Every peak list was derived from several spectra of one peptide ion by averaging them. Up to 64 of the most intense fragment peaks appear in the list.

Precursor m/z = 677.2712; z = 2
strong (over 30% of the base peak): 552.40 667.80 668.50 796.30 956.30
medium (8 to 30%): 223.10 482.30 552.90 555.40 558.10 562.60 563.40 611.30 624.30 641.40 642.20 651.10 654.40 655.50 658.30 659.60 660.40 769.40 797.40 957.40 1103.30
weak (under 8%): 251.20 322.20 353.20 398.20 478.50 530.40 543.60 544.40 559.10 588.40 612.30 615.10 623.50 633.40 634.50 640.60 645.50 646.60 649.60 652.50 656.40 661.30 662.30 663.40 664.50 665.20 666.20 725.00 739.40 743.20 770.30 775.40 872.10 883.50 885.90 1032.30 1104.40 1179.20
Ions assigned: {"y2": 322.20, "y3": 482.30, "y4": 611.30, "y5": 739.40, "y6": 796.30, "y7": 956.30, "y8": 1103.30, "y8++": 552.40, "b2": 251.20, "b3": 398.20, "b4": 558.10, "b5": 615.10, "b6": 743.20, "b7": 872.10, "b8": 1032.30, "b9": 1179.20, "a2": 223.10, "precursor-H2O++": 667.80, "b4 isotope": 559.10, "y4 isotope": 612.30, "y6 isotope": 797.40, "y7 isotope": 957.40, "y8 isotope": 1104.40}
Candidate sequences:
#1 SYFC[+57.0215]GQEC[+57.0215]FR | secure, 99%
Modifications: carbamidomethylation on C4 and carbamidomethylation on C8; Calculated monoisotopic mass: 1352.5278 Da; Matched intensity: 51%; Bond coverage: 8 of 9; From protein: Methionine aminopeptidase 1 (fma1, O59730); Residues: 34-43

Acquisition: This sample is of Schizosaccharomyces pombe origin. The peptide ions were fragmented by CID. MS2 resolution: low (0.5 m/z tolerance).